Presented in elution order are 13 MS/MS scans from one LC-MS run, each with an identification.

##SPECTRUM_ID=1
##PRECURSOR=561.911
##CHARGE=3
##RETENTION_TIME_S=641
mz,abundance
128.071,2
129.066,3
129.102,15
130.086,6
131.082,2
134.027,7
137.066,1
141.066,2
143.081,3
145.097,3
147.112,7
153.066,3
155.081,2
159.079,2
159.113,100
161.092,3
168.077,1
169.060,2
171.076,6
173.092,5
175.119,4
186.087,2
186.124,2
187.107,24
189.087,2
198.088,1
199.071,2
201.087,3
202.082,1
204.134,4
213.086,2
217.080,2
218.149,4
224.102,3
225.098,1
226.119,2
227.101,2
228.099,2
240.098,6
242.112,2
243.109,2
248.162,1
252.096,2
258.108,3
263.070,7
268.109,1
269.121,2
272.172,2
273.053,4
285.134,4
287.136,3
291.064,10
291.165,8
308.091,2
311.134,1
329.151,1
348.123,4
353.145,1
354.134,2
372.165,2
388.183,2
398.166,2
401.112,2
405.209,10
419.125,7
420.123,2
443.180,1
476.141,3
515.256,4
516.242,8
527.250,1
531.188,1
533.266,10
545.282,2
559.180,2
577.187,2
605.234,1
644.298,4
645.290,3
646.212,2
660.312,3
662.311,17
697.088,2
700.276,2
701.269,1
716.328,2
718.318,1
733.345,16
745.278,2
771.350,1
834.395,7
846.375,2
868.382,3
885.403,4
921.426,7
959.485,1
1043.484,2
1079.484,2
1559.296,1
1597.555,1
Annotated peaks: 147.112: y1 +K, 204.134: y2 +G, 291.165: y3 +S, 405.209: y4 +N, 533.266: y5 +Q, 662.311: y6 +E, 733.345: y7 +A, 834.395: y8 +T, 921.426: y9 +S, 1079.484: y11 +GT, 187.107: b2 +SV, 348.123: b3 +C[+58.0055], 129.102: y1-H2O, 130.086: y1-NH3, 186.124: y2-H2O, 388.183: y4-NH3, 515.256: y5-H2O, 516.242: y5-NH3, 644.298: y6-H2O, 645.290: y6-NH3, 716.328: y7-NH3, 745.278: b7-H2O, 159.113: a2, 145.097: TA-CO internal, 155.081: TA-H2O internal, 161.092: TS-CO internal, 171.076: TS-H2O internal, 173.092: TA internal, 186.087: QG internal, 189.087: TS internal, 201.087: AE internal, 202.082: NS internal, 240.098: EQ-H2O internal, 243.109: QN internal, 258.108: EQ internal, 263.070: C[+58.0055]E-CO internal, 273.053: C[+58.0055]E-H2O internal, 287.136: QGT internal, 291.064: C[+58.0055]E internal, 401.112: C[+58.0055]EQ-H2O internal, 419.125: C[+58.0055]EQ internal, 476.141: C[+58.0055]EQG internal
Peptide candidates:
1. SVC[+58.0055]EQGTSTAEQNSGK	0.90

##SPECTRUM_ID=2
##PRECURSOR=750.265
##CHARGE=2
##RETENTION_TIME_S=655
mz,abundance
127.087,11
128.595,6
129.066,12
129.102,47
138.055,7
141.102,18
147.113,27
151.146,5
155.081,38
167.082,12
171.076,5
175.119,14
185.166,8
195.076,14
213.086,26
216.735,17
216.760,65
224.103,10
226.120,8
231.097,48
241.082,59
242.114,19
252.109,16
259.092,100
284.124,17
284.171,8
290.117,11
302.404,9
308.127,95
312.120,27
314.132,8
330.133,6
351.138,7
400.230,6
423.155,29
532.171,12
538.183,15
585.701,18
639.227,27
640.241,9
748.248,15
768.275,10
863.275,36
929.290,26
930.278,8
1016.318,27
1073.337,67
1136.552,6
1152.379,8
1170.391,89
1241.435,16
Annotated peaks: 147.113: y1 +K, 308.127: y2 +C[+58.0055], 423.155: y3 +D, 538.183: y4 +D, 639.227: y5 +T, 768.275: y6 +E, 929.290: y7 +C[+58.0055], 1016.318: y8 +S, 1073.337: y9 +G, 1170.391: y10 +P, 585.701: y10²⁺, 1241.435: y11 +A, 259.092: b2 +EE, 330.133: b3 +A, 129.102: y1-H2O, 290.117: y2-H2O, 1152.379: y10-H2O, 241.082: b2-H2O, 312.120: b3-H2O, 231.097: a2, 127.087: PG-CO internal, 155.081: PG internal, 224.103: PGS-H2O internal, 226.120: APG internal, 242.114: PGS internal, 532.171: PGSC[+58.0055]E internal
Peptide candidates:
1. EEAPGSC[+58.0055]ETDDC[+58.0055]K	0.90

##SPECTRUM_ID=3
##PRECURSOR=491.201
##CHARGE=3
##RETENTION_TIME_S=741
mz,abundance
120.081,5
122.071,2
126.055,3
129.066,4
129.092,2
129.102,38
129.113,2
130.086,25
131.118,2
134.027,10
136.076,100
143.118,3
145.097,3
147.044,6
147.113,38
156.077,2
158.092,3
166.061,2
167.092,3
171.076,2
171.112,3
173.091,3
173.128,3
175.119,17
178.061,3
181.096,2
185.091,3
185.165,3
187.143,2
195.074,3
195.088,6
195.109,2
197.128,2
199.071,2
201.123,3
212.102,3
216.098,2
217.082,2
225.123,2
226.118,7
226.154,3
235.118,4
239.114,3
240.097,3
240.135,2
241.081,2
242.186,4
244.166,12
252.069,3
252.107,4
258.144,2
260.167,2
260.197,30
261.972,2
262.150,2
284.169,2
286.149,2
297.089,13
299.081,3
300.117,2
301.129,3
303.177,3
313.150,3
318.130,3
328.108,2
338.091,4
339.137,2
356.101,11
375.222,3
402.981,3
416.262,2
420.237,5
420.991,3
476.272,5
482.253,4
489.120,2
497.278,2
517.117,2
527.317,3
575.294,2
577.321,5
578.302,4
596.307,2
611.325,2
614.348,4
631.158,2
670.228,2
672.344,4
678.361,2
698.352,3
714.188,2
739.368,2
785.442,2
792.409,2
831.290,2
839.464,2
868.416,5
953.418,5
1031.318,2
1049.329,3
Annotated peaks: 147.113: y1 +K, 260.197: y2 +I, 375.222: y3 +D, 476.272: y4 +T, 577.321: y5 +T, 678.361: y6 +T, 792.409: y7 +N, 953.418: y8 +C[+58.0055], 129.102: y1-H2O, 130.086: y1-NH3, 242.186: y2-H2O, 297.089: a2, 167.092: GH-CO internal, 195.088: GH internal, 199.071: TD-H2O internal, 216.098: NT internal, 217.082: TD internal, 299.081: HC[+58.0055] internal, 300.117: TTD-H2O internal, 318.130: TTD internal, 356.101: C[+58.0055]GH internal, 517.117: C[+58.0055]GHC[+58.0055] internal, 136.076: Y immonium
Peptide candidates:
1. YC[+58.0055]GHC[+58.0055]NTTTDIK	0.90

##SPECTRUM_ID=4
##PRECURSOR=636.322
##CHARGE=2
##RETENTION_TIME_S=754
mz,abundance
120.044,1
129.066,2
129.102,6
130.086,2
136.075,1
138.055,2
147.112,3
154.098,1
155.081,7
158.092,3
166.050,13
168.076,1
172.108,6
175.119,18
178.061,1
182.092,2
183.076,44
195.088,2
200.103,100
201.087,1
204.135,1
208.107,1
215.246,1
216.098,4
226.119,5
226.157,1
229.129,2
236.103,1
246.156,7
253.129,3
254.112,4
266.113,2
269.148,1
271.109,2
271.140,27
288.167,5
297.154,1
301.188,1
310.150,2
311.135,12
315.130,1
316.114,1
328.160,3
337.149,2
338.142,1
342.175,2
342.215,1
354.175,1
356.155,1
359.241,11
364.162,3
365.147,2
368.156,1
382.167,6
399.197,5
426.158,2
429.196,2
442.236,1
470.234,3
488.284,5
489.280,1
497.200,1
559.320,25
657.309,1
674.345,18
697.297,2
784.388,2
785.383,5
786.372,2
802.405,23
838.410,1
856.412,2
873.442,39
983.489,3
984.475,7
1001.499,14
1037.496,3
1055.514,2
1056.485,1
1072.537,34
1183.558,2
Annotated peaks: 175.119: y1 +R, 246.156: y2 +A, 359.241: y3 +L, 488.284: y4 +E, 559.320: y5 +A, 674.345: y6 +D, 802.405: y7 +Q, 873.442: y8 +A, 1001.499: y9 +Q, 1072.537: y10 +A, 200.103: b2 +AQ, 271.140: b3 +A, 399.197: b4 +Q, 470.234: b5 +A, 158.092: y1-NH3, 229.129: y2-NH3, 342.215: y3-NH3, 784.388: y7-H2O, 785.383: y7-NH3, 856.412: y8-NH3, 983.489: y9-H2O, 984.475: y9-NH3, 1055.514: y10-NH3, 1183.558: y11-NH3, 182.092: b2-H2O, 183.076: b2-NH3, 253.129: b3-H2O, 254.112: b3-NH3, 382.167: b4-NH3, 172.108: a2, 201.087: AE internal, 315.130: AQD internal, 316.114: DAE internal, 328.160: QAQ internal, 429.196: DAEL internal
Peptide candidates:
1. AQAQAQDAELAR	0.99
PTMs: none
Calculated mass: 1270.6266 Da

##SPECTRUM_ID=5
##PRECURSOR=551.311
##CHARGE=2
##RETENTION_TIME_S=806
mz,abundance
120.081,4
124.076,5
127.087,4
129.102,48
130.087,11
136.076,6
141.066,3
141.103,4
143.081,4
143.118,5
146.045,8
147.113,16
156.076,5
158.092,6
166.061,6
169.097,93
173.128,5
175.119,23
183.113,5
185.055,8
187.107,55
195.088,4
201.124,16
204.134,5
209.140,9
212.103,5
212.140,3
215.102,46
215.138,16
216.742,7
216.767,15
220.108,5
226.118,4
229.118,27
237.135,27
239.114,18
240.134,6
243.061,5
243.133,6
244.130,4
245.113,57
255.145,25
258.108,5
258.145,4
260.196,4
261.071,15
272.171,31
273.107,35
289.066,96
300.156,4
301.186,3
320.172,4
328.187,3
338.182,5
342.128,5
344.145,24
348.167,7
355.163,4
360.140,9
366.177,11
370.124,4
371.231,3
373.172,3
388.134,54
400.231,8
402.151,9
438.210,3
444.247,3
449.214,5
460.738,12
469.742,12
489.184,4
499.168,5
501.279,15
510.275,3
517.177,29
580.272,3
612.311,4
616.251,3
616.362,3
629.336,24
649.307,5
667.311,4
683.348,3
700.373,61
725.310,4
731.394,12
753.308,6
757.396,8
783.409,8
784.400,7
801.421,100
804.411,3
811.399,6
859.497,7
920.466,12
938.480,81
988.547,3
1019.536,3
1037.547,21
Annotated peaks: 147.113: y1 +K, 260.196: y2 +L, 616.362: y5 +VEQ, 731.394: y6 +D, 859.497: y7 +K, 988.547: y8 +E, 243.133: b2 +LE, 371.231: b3 +K, 129.102: y1-H2O, 130.087: y1-NH3, 938.480: b8-NH3, 469.742: b8-NH3²⁺, 215.138: a2
Peptide candidates:
1. LEKDVEQLK	0.90
PTMs: none
Calculated mass: 1100.6077 Da

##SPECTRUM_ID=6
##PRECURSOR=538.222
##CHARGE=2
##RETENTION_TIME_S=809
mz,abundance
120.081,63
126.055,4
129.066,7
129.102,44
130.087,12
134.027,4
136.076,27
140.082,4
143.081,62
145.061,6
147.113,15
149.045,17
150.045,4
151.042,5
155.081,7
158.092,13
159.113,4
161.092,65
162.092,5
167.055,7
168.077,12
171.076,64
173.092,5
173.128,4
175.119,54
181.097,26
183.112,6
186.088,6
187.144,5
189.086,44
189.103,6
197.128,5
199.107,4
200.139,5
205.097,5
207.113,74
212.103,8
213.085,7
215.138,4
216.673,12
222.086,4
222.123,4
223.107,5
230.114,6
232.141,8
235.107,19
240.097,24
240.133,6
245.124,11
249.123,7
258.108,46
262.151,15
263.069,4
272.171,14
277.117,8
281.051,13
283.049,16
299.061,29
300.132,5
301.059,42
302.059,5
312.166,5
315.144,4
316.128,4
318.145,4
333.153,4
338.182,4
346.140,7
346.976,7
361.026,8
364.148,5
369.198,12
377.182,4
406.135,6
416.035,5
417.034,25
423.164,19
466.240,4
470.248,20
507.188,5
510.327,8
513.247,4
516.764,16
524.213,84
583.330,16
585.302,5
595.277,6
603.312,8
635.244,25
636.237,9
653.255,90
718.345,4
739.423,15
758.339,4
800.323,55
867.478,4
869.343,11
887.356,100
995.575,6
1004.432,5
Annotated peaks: 175.119: y1 +R, 262.151: y2 +S, 423.164: y3 +C[+58.0055], 524.213: y4 +T, 653.255: y5 +E, 800.323: y6 +F, 887.356: y7 +S, 189.086: b2 +ST, 158.092: y1-NH3, 245.124: y2-NH3, 406.135: y3-NH3, 507.188: y4-NH3, 635.244: y5-H2O, 869.343: y7-H2O, 171.076: b2-H2O, 258.108: b3-H2O, 161.092: a2, 207.113: SF-CO internal, 235.107: SF internal, 249.123: FE-CO internal, 263.069: TC[+58.0055] internal, 277.117: FE internal, 346.140: SFE-H2O internal, 364.148: SFE internal, 120.081: F immonium
Peptide candidates:
1. STSFETC[+58.0055]SR	0.90

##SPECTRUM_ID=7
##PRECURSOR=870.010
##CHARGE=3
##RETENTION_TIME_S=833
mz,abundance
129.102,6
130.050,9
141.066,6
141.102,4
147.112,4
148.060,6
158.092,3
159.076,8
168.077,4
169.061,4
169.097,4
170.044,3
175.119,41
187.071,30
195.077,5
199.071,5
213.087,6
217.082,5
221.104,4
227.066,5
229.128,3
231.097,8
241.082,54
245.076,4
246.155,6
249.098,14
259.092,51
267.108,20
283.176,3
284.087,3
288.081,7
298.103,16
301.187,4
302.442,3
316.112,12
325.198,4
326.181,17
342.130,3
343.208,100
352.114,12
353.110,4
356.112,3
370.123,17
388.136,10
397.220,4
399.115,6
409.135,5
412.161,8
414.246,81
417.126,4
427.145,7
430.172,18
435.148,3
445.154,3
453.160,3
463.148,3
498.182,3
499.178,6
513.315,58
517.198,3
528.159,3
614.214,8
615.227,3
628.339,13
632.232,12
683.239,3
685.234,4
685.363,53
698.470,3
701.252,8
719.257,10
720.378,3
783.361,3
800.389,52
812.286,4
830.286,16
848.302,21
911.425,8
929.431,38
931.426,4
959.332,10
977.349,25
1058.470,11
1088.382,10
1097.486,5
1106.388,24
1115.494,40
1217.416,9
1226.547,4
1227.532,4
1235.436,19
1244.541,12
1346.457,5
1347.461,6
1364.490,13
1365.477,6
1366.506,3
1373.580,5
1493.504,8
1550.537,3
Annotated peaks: 175.119: y1 +R, 246.155: y2 +A, 343.208: y3 +P, 414.246: y4 +A, 513.315: y5 +V, 628.339: y6 +D, 685.363: y7 +G, 800.389: y8 +D, 929.431: y9 +E, 1058.470: y10 +E, 1115.494: y11 +G, 1244.541: y12 +E, 1373.580: y13 +E, 267.108: b2 +EH, 430.172: b3 +Y, 517.198: b4 +S, 632.232: b5 +D, 719.257: b6 +S, 848.302: b7 +E, 977.349: b8 +E, 1106.388: b9 +E, 1235.436: b10 +E, 1364.490: b11 +E, 1493.504: b12 +E, 1550.537: b13 +G, 158.092: y1-NH3, 229.128: y2-NH3, 325.198: y3-H2O, 326.181: y3-NH3, 397.220: y4-NH3, 783.361: y8-NH3, 911.425: y9-H2O, 1097.486: y11-H2O, 249.098: b2-H2O, 412.161: b3-H2O, 614.214: b5-H2O, 701.252: b6-H2O, 830.286: b7-H2O, 959.332: b8-H2O, 1088.382: b9-H2O, 1217.416: b10-H2O, 1346.457: b11-H2O, 141.102: AP-CO internal, 159.076: EG-CO internal, 169.061: EG-H2O internal, 169.097: AP internal, 187.071: EG internal, 199.071: SE-H2O internal, 217.082: SE internal, 227.066: ED-H2O internal, 231.097: EE-CO internal, 241.082: EE-H2O internal, 245.076: ED internal, 259.092: EE internal, 288.081: DGD internal, 298.103: EEG-H2O internal, 316.112: EEG internal, 370.123: EEE-H2O internal, 388.136: EEE internal, 417.126: EDGD internal, 445.154: EEEG internal, 453.160: YSDS internal, 1347.461: b11-H2O iso1
Peptide candidates:
1. EHYSDSEEEEEEGEEDGDVAPAR	0.99
PTMs: none
Calculated mass: 2607.0005 Da

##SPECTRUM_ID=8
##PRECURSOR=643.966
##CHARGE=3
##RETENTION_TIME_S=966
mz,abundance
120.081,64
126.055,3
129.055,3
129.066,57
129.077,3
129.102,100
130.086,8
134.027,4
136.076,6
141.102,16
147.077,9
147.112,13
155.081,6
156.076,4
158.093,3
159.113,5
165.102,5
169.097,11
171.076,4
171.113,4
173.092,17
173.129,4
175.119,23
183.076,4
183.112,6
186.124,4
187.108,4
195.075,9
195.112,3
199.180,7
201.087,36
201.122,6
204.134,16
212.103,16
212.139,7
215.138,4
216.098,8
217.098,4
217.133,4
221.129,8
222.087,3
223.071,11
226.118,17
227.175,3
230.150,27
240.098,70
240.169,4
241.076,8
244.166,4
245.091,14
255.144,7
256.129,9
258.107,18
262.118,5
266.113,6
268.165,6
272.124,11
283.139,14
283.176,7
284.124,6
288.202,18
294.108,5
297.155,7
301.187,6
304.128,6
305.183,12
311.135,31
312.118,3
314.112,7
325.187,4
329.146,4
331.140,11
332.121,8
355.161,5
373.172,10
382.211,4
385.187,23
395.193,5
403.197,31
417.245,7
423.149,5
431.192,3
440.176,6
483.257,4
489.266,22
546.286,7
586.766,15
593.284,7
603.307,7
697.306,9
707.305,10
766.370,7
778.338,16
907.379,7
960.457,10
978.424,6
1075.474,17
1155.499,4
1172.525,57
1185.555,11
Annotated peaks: 175.119: y1 +R, 288.202: y2 +L, 417.245: y3 +E, 546.286: y4 +E, 707.305: y5 +C[+58.0055], 778.338: y6 +A, 907.379: y7 +E, 978.424: y8 +A, 1075.474: y9 +P, 1172.525: y10 +P, 586.766: y10²⁺, 258.107: b2 +EQ, 329.146: b3 +A, 158.093: y1-NH3, 1155.499: y10-NH3, 240.098: b2-H2O, 311.135: b3-H2O, 312.118: b3-NH3, 440.176: b4-H2O, 272.124: AEA internal, 283.176: ATK-H2O internal, 301.187: ATK internal, 373.172: AEAT internal, 395.193: PPAE internal
Peptide candidates:
1. EQAEATKPPAEAC[+58.0055]EELR	0.90

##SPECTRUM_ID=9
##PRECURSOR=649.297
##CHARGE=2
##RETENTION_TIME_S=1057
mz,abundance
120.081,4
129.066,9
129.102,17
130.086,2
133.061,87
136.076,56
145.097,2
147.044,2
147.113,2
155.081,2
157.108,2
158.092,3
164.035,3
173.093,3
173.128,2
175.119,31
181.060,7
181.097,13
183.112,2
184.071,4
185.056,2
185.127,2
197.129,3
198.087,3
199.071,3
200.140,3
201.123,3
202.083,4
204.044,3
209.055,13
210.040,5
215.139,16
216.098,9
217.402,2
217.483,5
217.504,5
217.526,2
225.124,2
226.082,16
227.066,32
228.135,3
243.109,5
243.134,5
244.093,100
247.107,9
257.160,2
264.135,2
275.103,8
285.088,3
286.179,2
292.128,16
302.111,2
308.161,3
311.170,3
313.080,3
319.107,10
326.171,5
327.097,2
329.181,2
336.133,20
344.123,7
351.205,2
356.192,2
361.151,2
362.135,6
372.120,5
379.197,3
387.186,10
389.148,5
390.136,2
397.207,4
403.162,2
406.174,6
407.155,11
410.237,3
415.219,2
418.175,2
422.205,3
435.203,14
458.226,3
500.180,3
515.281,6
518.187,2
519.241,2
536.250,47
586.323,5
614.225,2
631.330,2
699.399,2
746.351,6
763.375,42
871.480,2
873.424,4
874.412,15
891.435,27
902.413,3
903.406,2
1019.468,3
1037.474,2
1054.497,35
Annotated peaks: 175.119: y1 +R, 336.133: y2 +C[+58.0055], 435.203: y3 +V, 536.250: y4 +T, 763.375: y6 +NI, 891.435: y7 +Q, 1054.497: y8 +Y, 244.093: b2 +DQ, 407.155: b3 +Y, 157.108: y1-H2O, 158.092: y1-NH3, 319.107: y2-NH3, 418.175: y3-NH3, 746.351: y6-NH3, 873.424: y7-H2O, 874.412: y7-NH3, 1037.474: y8-NH3, 519.241: y8-NH3²⁺, 226.082: b2-H2O, 227.066: b2-NH3, 389.148: b3-H2O, 518.187: b4-NH3, 216.098: a2, 173.128: TV-CO internal, 183.112: TV-H2O internal, 197.129: IT-H2O internal, 200.140: NI-CO internal, 201.123: TV internal, 215.139: IT internal, 228.135: NI internal, 243.109: QN internal, 264.135: QY-CO internal, 292.128: QY internal, 311.170: NIT-H2O internal, 329.181: NIT internal, 356.192: QNI internal, 362.135: TVC[+58.0055] internal, 406.174: YQN internal, 136.076: Y immonium
Peptide candidates:
1. DQYQNITVC[+58.0055]R	0.90

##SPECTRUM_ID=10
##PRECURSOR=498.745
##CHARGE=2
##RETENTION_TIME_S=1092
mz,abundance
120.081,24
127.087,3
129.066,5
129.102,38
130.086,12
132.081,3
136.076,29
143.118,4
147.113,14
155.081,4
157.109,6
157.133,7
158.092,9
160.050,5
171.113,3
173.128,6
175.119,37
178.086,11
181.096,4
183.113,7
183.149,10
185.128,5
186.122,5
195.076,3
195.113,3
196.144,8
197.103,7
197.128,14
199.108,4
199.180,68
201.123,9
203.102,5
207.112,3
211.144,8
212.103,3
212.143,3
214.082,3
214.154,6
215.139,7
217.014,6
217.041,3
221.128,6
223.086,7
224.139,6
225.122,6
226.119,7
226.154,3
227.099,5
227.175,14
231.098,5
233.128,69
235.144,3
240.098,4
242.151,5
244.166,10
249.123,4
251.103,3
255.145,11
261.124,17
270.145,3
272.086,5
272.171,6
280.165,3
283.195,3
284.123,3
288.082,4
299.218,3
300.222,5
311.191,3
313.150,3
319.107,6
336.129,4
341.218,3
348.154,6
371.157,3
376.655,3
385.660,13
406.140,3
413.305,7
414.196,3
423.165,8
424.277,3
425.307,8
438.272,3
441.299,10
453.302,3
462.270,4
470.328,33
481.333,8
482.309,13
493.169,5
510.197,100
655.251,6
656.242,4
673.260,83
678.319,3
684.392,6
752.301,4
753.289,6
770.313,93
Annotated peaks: 175.119: y1 +R, 336.129: y2 +C[+58.0055], 423.165: y3 +S, 510.197: y4 +S, 673.260: y5 +Y, 770.313: y6 +P, 385.660: y6²⁺, 227.175: b2 +LL, 157.109: y1-H2O, 158.092: y1-NH3, 319.107: y2-NH3, 406.140: y3-NH3, 493.169: y4-NH3, 655.251: y5-H2O, 752.301: y6-H2O, 753.289: y6-NH3, 376.655: y6-H2O²⁺, 199.180: a2, 183.149: LP-CO internal, 211.144: LP internal, 233.128: PY-CO internal, 251.103: YS internal, 261.124: PY internal, 348.154: PYS internal, 136.076: Y immonium
Peptide candidates:
1. LLPYSSC[+58.0055]R	0.90

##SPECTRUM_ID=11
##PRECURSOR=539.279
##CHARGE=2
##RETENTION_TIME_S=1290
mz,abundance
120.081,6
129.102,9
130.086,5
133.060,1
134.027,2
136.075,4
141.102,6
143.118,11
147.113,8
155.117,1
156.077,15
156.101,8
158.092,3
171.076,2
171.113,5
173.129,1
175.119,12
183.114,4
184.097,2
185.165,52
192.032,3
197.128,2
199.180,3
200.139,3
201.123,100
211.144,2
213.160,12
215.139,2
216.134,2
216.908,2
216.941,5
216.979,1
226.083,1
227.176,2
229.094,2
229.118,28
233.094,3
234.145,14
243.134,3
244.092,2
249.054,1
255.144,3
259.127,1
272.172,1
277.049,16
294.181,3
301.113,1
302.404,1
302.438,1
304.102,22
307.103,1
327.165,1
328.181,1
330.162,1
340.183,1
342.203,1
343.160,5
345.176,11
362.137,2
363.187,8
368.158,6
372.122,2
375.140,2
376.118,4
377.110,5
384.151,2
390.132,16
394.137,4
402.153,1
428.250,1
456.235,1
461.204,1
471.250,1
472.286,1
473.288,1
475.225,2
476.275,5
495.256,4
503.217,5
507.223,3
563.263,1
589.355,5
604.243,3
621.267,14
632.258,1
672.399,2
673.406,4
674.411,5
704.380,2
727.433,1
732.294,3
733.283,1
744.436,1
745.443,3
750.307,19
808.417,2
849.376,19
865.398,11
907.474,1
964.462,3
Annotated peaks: 147.113: y1 +K, 234.145: y2 +S, 363.187: y3 +E, 476.275: y4 +I, 589.355: y5 +L, 704.380: y6 +D, 865.398: y7 +C[+58.0055], 964.462: y8 +V, 213.160: b2 +IV, 129.102: y1-H2O, 130.086: y1-NH3, 216.134: y2-H2O, 345.176: y3-H2O, 185.165: a2, 342.203: DLI internal, 376.118: VC[+58.0055]D internal, 390.132: C[+58.0055]DL internal, 503.217: C[+58.0055]DLI internal
Peptide candidates:
1. IVC[+58.0055]DLIESK	0.90

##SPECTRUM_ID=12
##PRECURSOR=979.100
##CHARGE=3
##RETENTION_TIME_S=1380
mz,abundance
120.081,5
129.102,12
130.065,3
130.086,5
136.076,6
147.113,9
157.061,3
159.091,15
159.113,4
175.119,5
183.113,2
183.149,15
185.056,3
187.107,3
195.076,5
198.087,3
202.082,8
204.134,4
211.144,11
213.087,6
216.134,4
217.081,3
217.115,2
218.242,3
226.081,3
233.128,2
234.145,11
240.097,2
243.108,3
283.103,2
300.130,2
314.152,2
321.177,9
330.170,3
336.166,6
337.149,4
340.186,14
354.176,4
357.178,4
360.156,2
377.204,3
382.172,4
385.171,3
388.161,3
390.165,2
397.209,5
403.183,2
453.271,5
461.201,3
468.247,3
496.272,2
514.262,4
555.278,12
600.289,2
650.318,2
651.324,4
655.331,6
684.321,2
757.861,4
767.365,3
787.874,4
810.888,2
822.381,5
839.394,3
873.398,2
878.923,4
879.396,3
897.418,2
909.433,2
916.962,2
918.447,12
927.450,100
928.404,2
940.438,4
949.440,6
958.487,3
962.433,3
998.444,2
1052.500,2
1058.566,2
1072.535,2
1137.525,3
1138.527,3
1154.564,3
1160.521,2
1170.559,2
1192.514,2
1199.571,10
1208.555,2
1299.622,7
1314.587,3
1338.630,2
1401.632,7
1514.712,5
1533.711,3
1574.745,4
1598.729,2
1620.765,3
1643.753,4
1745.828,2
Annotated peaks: 175.119: y1 +R, 514.262: y8²⁺, 1514.712: y12, 757.861: y12²⁺, 1643.753: y13 +E, 822.381: y13²⁺, 878.923: y14²⁺ +L, 120.081: F immonium, 136.076: Y immonium
Peptide candidates:
1. DLC[+58.0055]RDEC[+58.0055]EVLENVLC[+58.0055]QTEYIFAR	0.90

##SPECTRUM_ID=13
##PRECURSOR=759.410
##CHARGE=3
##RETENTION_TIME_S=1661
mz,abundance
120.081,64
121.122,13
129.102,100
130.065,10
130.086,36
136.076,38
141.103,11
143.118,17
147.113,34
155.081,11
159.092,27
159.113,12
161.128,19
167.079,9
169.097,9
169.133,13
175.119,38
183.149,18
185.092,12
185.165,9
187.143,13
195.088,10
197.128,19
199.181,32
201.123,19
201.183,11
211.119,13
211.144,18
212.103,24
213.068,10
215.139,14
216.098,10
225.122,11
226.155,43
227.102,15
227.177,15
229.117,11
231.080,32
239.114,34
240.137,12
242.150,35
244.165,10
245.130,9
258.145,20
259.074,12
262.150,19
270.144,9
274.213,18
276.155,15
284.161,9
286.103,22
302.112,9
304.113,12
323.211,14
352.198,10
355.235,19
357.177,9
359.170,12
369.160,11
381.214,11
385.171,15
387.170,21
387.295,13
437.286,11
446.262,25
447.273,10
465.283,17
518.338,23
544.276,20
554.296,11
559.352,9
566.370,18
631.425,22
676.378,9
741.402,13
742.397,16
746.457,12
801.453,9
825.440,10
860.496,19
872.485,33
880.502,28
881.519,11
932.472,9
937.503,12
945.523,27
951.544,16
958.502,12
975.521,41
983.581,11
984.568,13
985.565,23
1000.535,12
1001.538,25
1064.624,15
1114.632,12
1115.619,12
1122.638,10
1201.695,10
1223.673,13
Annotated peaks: 147.113: y1 +K, 276.155: y2 +E, 446.262: y4 +GL, 559.352: y5 +L, 801.453: y7 +NQ, 872.485: y8 +A, 985.565: y9 +I, 1122.638: y10 +H, 1223.673: y11 +T, 945.523: y17²⁺, 259.074: b2 +C[+58.0055]P, 387.170: b3 +K, 129.102: y1-H2O, 130.086: y1-NH3, 258.145: y2-H2O, 369.160: b3-H2O, 231.080: a2, 359.170: a3
Peptide candidates:
1. C[+58.0055]PKPSLQQITHIANQLGLEK	0.90

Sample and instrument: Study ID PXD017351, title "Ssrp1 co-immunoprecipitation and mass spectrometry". The sample was taken from Mus musculus. The study asks how the histone H2A/H2B chaperone FACT silences endogenous retroviruses in mouse embryonic stem cells. To find Ssrp1 interaction partners, HA-tagged Ssrp1 was immunoprecipitated from mouse embryonic stem cells and compared with cells expressing the HA tag alone. Conditions of this sample: strain: E14 embryonic stem cells; material: cells; treatment: control: 3HA tag only (empty pCAG-3HA); extract: anti-HA immunoprecipitation. The digest was prepared with trypsin. Spectra were recorded on Q Exactive using HCD fragmentation.